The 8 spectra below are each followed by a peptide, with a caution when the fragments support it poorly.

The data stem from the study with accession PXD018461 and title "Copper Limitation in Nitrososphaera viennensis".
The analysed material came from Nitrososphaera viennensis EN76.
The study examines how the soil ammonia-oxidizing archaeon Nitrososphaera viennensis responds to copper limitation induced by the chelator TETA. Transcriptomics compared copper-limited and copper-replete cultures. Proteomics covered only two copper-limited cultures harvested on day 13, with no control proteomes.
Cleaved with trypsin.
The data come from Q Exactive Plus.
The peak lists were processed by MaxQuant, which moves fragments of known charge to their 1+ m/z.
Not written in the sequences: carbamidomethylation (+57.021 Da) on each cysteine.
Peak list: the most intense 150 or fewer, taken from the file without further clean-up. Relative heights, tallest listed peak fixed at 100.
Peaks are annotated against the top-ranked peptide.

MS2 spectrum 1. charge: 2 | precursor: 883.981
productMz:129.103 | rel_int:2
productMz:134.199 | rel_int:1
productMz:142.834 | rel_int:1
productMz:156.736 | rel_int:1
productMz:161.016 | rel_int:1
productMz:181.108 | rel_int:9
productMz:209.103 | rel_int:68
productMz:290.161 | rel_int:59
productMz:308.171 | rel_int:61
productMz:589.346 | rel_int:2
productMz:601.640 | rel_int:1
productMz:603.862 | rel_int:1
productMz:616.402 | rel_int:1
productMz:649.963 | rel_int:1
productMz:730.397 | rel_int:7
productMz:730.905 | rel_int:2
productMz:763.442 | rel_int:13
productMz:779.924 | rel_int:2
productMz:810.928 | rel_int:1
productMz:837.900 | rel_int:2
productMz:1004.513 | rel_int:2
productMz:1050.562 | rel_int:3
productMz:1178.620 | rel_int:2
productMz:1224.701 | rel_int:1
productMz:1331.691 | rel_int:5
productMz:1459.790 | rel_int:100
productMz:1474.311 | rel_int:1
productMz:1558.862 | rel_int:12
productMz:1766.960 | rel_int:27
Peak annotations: {"763.442": "y6", "1050.562": "y9", "1178.620": "y10", "1459.790": "y13", "730.397": "y13 2+", "1558.862": "y14", "779.924": "y14 2+", "209.103": "b2", "308.171": "b3", "589.346": "b6", "1004.513": "b10", "810.928": "b15 2+", "129.103": "y1-H2O", "290.161": "b3-H2O", "181.108": "a2", "1766.960": "p", "730.905": "y13 2+ isotope"}
Candidate peptides: {"HAVPLAQATDERLAFK": "90%"}
Share of listed intensity explained: 96% | Bond coverage: 6 of 15 | From protein: Putative (P)ppGpp synthetase I, SpoT/RelA (NVIE_1908, A0A060HSH6) | Organism: Nitrososphaera viennensis | Neutral mass: 1765.947 Da | Order not shown by the fragments: H1-A2, P4-A6, A8-D10, E11-F15

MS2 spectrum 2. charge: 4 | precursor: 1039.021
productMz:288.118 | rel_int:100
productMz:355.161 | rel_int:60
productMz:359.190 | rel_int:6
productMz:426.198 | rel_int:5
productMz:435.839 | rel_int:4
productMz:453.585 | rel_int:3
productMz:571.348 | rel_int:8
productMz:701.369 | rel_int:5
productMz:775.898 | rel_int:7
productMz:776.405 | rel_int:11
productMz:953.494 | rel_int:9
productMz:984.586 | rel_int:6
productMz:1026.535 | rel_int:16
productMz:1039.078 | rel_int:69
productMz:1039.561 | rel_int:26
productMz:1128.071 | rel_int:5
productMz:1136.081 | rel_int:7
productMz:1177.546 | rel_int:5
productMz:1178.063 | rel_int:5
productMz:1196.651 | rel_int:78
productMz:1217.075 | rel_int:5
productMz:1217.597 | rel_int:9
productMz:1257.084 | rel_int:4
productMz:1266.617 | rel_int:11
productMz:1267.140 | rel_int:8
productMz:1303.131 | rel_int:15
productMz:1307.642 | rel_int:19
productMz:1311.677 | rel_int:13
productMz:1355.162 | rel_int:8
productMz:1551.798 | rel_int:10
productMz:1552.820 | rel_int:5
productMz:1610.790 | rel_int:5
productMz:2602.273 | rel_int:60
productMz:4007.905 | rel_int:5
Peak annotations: {"359.190": "y3", "571.348": "y5", "984.586": "y9", "1196.651": "y11", "1311.677": "y12", "775.898": "y15 2+", "701.369": "b7", "1026.535": "b10", "1217.075": "b22 2+", "1266.617": "b23 2+", "355.161": "internal PAAD", "426.198": "internal QAPE", "776.405": "y15 2+ isotope"}
Candidate peptides: {"LHPPGQAPEVPENGFQNSRDVYVAPAADPDSVQVVIDPK": "90%"}
Share of listed intensity explained: 38% | Bond coverage: 10 of 38 | From protein: Aconitate hydratase (aco, A0A060HP07) | Organism: Nitrososphaera viennensis | Neutral mass: 4152.055 Da | Order not shown by the fragments: L1-A7, P8-V10, P11-Y22, P25-A27, P29-D30, S31-V34, V35-I36, D37-K39

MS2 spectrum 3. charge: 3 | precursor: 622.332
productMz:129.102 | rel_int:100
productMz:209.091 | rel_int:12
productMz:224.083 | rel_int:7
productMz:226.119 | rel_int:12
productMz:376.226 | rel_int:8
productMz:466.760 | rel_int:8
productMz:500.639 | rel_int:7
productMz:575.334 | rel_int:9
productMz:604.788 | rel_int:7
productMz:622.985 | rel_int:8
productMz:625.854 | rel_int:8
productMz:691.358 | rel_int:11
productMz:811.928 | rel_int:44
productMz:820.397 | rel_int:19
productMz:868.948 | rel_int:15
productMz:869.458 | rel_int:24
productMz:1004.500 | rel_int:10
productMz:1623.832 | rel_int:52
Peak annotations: {"691.358": "y6", "820.397": "y7", "811.928": "y14 2+", "868.948": "y15 2+", "466.760": "b8 2+", "226.119": "b2-NH3"}
Candidate peptides: {"KNPDRIHALEAALCTR": "90%"}
Share of listed intensity explained: 30% | Bond coverage: 5 of 15 | From protein: Putative CRISPR-associated exonuclease, Cas4 family (NVIE_027860, A0A060HNL8) | Organism: Nitrososphaera viennensis | Neutral mass: 1863.974 Da | Order not shown by the fragments: P3-A8, A11-R16

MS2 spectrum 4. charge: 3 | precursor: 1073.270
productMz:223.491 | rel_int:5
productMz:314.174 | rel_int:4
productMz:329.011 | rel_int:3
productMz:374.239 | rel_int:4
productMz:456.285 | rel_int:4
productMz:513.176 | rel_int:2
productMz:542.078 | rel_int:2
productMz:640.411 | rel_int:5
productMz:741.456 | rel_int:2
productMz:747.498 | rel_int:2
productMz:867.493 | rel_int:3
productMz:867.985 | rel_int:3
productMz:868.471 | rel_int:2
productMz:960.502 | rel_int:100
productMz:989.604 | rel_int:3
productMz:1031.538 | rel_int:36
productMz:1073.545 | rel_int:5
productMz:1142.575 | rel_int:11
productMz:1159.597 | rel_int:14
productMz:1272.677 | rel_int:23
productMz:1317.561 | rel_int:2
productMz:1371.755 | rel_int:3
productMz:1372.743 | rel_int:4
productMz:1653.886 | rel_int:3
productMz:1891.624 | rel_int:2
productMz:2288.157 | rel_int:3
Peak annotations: {"374.239": "y3", "960.502": "y9", "1031.538": "y10", "1159.597": "y11", "1272.677": "y12", "1371.755": "y13", "640.411": "b6", "741.456": "b7", "867.493": "b17 2+", "456.285": "y4-NH3", "1142.575": "y11-NH3", "314.174": "internal LEA"}
Candidate peptides: {"IKDIVATSEPAPVVLEAIVLQAPSTSDVNLK": "90%"}
Share of listed intensity explained: 84% | Bond coverage: 9 of 30 | From protein: RPA-like protein (NVIE_024700, A0A060HJJ6) | Organism: Nitrososphaera viennensis | Neutral mass: 3216.788 Da | Order not shown by the fragments: I1-A6, S8-A17, P23-V28, N29-K31

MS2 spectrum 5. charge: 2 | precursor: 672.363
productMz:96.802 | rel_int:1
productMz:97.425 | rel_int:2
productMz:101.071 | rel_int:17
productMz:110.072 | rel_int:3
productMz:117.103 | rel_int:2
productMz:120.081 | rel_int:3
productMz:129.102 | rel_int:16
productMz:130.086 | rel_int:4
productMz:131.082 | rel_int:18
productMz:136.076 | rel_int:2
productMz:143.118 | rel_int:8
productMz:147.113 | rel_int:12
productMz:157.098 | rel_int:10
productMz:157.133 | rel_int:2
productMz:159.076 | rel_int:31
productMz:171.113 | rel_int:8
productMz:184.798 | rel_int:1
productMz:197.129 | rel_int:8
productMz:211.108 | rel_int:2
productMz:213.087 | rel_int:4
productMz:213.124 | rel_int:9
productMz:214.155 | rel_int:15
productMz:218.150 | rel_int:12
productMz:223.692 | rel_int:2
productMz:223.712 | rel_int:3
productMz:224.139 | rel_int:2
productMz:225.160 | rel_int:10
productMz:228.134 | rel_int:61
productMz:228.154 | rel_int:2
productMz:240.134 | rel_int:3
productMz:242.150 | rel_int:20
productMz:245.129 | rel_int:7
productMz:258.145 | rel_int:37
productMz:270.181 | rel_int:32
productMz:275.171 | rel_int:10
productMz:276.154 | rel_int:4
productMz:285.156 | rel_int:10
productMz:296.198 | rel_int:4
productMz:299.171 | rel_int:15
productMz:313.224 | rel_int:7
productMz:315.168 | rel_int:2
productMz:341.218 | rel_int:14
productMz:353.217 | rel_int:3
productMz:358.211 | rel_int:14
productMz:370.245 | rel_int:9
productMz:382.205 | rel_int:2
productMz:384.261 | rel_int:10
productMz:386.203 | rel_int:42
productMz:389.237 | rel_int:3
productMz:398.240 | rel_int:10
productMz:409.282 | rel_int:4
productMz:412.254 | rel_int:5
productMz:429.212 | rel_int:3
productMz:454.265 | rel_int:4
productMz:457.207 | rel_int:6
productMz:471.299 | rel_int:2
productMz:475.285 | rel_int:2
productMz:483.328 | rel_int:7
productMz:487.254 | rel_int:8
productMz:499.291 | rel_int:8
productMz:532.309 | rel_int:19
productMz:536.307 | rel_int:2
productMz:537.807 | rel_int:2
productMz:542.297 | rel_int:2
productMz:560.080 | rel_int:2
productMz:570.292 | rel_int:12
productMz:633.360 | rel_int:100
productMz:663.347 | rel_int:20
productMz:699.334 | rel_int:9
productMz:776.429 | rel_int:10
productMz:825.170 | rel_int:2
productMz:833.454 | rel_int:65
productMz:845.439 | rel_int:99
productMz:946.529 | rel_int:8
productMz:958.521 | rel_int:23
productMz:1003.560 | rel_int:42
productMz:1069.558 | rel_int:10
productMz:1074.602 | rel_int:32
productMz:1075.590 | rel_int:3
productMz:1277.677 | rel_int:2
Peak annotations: {"147.113": "y1", "276.154": "y2", "389.237": "y3", "536.307": "y4", "633.360": "y5", "845.439": "y7", "958.521": "y8", "159.076": "b2", "258.145": "b3", "386.203": "b4", "499.291": "b5", "129.102": "y1-H2O", "130.086": "y1-NH3", "1069.558": "y9-NH3", "240.134": "b3-H2O", "131.082": "a2", "143.118": "internal AV-CO", "171.113": "internal AV", "213.087": "internal PD", "214.155": "internal QI-CO", "228.134": "internal VQ", "242.150": "internal QI", "245.129": "internal PF", "299.171": "internal AVQ", "341.218": "internal VQI", "358.211": "internal PFL", "412.254": "internal AVQI", "457.207": "internal PDPF", "487.254": "internal PFLE", "570.292": "internal PDPFL", "699.334": "internal PDPFLE", "101.071": "immonium Q", "120.081": "immonium F"}
Candidate peptides: {"SAVQIPDPFLEK": "99%"}
Share of listed intensity explained: 61% | Bond coverage: 9 of 11 | From protein: Phosphoribosylformylglycinamidine synthase subunit PurL (purL, A0A060HNR8) | Organism: Nitrososphaera viennensis | Neutral mass: 1342.711 Da | Order not shown by the fragments: S1-A2, P6-D7

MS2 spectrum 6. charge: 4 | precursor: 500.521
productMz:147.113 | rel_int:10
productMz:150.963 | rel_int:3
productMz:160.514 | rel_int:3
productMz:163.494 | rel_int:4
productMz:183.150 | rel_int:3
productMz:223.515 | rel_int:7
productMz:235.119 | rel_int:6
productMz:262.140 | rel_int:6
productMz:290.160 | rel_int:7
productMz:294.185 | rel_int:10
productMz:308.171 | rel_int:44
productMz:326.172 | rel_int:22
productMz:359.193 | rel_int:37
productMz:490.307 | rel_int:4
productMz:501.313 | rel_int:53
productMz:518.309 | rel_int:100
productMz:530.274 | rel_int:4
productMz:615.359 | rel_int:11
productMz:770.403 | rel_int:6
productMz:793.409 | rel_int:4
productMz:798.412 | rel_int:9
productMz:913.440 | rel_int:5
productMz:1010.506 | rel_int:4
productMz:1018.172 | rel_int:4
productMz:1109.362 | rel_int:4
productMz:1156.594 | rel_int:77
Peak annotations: {"147.113": "y1", "262.140": "y2", "359.193": "y3", "530.274": "y10 2+", "1156.594": "y11", "308.171": "b3", "518.309": "b5", "615.359": "b6", "290.160": "b3-H2O", "235.119": "internal HP", "326.172": "internal PID"}
Candidate peptides: {"AVHPLPIDPTGRVESAPDK": "90%"}
Share of listed intensity explained: 72% | Bond coverage: 8 of 18 | From protein: Aspartate--tRNA(Asp) ligase (aspS1, A0A060HLS2) | Organism: Nitrososphaera viennensis | Neutral mass: 1998.055 Da | Order not shown by the fragments: A1-H3, P4-L5, I7-D8, T10-A16

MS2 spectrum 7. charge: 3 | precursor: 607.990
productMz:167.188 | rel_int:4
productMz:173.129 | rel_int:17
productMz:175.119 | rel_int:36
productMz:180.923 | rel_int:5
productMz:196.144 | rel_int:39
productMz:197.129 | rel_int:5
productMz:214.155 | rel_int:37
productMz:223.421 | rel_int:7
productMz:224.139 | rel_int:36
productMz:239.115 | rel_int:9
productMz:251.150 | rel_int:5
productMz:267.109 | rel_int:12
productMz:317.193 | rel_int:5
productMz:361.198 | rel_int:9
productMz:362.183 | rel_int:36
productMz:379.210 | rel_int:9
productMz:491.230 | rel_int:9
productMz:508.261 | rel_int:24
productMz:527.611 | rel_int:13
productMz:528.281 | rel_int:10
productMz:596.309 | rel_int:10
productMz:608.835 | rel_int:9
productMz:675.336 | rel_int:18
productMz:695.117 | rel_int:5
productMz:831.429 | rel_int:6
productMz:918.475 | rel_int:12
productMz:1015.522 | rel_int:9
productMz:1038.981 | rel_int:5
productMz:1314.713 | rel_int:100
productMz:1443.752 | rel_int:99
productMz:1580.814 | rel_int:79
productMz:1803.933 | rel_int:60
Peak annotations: {"175.119": "y1", "317.193": "y3", "1314.713": "y12", "1443.752": "y13", "1580.814": "y14", "527.611": "y14 3+", "379.210": "b3", "528.281": "y5-NH3", "224.139": "b2-H2O", "361.198": "b3-H2O", "362.183": "b3-NH3", "491.230": "b4-NH3", "214.155": "a2", "239.115": "internal HE-CO", "251.150": "internal LH", "267.109": "internal HE"}
Candidate peptides: {"QLHEGQTVVERVEAAR": "90%"}
Share of listed intensity explained: 68% | Bond coverage: 5 of 15 | From protein: Putative membrane alanyl aminopeptidase (NVIE_018390, A0A060HHL3) | Organism: Nitrososphaera viennensis | Neutral mass: 1820.948 Da | Order not shown by the fragments: Q1-L2, G5-E13

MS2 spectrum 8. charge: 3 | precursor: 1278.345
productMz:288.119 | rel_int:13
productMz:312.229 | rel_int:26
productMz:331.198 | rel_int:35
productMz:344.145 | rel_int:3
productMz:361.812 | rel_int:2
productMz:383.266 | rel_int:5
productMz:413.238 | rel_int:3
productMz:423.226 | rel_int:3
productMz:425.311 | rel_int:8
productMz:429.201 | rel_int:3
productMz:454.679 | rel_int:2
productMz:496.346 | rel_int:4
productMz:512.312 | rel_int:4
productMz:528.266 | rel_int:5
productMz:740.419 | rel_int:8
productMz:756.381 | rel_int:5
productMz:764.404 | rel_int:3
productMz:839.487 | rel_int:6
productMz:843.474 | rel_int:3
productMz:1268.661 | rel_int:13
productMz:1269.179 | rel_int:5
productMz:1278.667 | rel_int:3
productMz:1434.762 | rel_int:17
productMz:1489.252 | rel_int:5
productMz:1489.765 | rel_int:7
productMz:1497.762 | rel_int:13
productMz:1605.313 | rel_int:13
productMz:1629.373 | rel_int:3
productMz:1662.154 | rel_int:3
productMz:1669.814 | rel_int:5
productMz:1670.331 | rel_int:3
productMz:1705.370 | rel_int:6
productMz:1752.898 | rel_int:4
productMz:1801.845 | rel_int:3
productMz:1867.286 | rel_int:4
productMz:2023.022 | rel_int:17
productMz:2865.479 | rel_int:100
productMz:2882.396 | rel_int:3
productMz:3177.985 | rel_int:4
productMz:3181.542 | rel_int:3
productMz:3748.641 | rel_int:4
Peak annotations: {"331.198": "y3", "2023.022": "y17", "2865.479": "y25", "1497.762": "y26 2+", "312.229": "b3", "425.311": "b4", "496.346": "b5", "740.419": "b7", "839.487": "b8", "413.238": "y4-NH3", "1489.252": "y26-NH3 2+", "1752.898": "y31-NH3 2+", "344.145": "internal EDV", "383.266": "internal VVIA", "423.226": "internal VEPP", "1489.765": "y26-NH3 2+ isotope"}
Candidate peptides: {"LVVIAEDVEPPEVVAHLPILCEERNASYIFVPSK": "60%"}
Neutral mass: 3832.013 Da